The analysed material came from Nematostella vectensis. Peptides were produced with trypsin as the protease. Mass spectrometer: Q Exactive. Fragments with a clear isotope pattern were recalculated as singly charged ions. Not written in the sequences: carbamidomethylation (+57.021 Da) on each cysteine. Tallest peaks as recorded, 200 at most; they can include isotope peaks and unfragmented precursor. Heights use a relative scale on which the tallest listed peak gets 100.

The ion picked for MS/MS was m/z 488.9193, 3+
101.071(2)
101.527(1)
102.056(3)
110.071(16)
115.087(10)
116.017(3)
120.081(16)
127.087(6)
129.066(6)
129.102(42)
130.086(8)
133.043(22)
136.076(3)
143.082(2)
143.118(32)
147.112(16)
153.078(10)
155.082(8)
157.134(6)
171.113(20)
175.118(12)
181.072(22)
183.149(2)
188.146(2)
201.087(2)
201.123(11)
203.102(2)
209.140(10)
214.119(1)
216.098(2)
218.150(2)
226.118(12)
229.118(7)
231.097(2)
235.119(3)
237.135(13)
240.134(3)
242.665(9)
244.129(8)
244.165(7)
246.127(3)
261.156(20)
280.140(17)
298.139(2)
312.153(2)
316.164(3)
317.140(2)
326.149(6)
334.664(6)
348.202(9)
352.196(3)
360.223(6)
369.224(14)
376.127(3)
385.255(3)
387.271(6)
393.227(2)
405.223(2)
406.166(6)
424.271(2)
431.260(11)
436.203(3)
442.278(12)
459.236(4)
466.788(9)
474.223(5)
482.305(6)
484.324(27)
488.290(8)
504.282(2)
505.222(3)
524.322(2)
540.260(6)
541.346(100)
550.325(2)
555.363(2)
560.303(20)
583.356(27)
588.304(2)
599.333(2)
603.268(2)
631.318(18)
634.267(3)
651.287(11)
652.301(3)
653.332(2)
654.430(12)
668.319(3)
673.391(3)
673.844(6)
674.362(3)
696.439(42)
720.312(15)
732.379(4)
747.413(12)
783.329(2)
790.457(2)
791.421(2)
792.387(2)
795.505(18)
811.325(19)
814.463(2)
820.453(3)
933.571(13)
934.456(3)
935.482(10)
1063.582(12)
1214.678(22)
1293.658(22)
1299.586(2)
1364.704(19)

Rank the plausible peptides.
1. KFCSQCIGPIRV (very high)

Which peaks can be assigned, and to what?
  101.071 imm(Q)
  120.081 imm(F)
  133.043 imm(C(cam))
  242.665 y4^2
  317.140 b5-18^2
  326.149 b5^2
  376.127 internal CSQ
  387.271 y3
  406.166 b6^2
  436.203 b3
  484.324 y4
  505.222 b4-18
  524.322 y5-17
  541.346 y5
  634.267 b5-17
  651.287 b5
  654.430 y6
  783.329 a6
  811.325 b6
  814.463 y7

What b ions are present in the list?
b3, b5 and b6.

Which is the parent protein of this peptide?
ShKT domain-containing protein (NEMVEDRAFT_v1g241092, A7RW24), residues 120 to 131.

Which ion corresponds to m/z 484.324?
That peak, m/z 484.324, is y4: the last 4 residues (PIRV), charge 1+.

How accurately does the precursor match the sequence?
The calculated m/z equals 488.9199; accordingly, the error equals -1.1 ppm.